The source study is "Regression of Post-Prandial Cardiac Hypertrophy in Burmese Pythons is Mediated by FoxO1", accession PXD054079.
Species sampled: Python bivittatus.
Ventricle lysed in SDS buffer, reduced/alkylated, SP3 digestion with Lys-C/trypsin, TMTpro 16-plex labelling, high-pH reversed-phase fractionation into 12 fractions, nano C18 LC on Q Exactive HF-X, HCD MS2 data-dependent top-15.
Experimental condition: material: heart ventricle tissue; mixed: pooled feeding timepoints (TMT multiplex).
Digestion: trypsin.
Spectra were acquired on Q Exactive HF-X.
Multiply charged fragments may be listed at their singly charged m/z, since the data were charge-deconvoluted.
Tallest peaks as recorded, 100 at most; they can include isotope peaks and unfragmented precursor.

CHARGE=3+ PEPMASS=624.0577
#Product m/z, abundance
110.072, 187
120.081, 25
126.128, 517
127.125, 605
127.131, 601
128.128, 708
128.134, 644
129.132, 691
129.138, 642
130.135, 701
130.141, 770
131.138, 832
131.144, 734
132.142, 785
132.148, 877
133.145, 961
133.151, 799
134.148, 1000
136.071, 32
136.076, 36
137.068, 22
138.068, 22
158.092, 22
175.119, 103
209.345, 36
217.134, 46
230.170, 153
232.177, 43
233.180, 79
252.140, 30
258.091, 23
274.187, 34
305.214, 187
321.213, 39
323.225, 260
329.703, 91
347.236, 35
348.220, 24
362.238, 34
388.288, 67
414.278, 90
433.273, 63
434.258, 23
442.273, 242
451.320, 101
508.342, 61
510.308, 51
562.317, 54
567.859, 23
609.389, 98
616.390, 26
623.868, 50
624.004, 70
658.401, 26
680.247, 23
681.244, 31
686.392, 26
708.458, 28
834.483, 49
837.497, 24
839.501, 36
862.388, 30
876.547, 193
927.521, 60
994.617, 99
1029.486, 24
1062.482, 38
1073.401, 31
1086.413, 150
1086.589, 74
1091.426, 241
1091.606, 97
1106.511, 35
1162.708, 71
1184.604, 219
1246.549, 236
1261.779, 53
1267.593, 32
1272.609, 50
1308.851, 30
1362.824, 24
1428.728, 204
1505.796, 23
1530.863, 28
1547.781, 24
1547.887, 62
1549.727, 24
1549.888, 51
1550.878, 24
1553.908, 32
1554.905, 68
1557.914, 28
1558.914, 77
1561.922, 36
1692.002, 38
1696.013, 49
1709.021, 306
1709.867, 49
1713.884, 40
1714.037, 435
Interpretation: [TMTpro]-QEK[TMTpro]PAVTGK[TMTpro] [90%]
PTMs: a TMTpro tag on the N-terminus, a TMTpro tag on K3 and a TMTpro tag on K9
Molecular formula: C65[13C]21H147N15[15N]6O23
Calculated monoisotopic mass: 1869.1505 Da
Explained intensity: 72%
Bonds covered: 7 of 8
From protein: Heat shock protein beta-6 (HSPB6, A0A9F2QYC3)
Location: 161-169
Organism: Python bivittatus
Residues whose order the peaks leave open: P4-A5
Identified fragments: 126.128 -> reporter, 127.125 -> reporter, 127.131 -> reporter, 128.128 -> reporter, 128.134 -> reporter, 129.132 -> reporter, 129.138 -> reporter, 130.135 -> reporter, 130.141 -> reporter, 131.138 -> reporter, 131.144 -> reporter, 132.142 -> reporter, 132.148 -> reporter, 133.145 -> reporter, 133.151 -> reporter, 134.148 -> reporter, 305.214 -> whole tag, 433.273 -> b1, 451.320 -> y1, 508.342 -> y2, 562.317 -> b2, 609.389 -> y3, 708.458 -> y4, 876.547 -> y6, 994.617 -> b3, 1162.708 -> b5, 1261.779 -> b6, 1308.851 -> y7, 1362.824 -> b7